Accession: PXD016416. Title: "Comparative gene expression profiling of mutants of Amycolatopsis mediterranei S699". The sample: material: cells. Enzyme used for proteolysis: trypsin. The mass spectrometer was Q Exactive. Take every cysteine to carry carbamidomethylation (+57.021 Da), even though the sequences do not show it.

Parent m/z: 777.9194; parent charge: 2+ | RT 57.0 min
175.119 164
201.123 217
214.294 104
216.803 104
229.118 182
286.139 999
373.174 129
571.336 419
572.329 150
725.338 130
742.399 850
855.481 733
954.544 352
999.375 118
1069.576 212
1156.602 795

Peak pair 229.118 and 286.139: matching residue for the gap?
The residue mass of glycine (G) is 57.021, which matches the gap of 57.021.

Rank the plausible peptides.
1. DLGLSDVLGNPWLR	99%

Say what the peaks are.
286.14 b3, 742.40 y6, 1156.60 y10, 855.48 y7, 571.34 y4, 954.54 y8, 201.12 a2, 1069.58 y9, 229.12 b2, 175.12 y1

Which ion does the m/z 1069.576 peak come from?
At m/z 1069.576 the ion is y9, which denotes the last 9 residues (DVLGNPWLR), charge 1+.

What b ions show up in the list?
b2 and b3.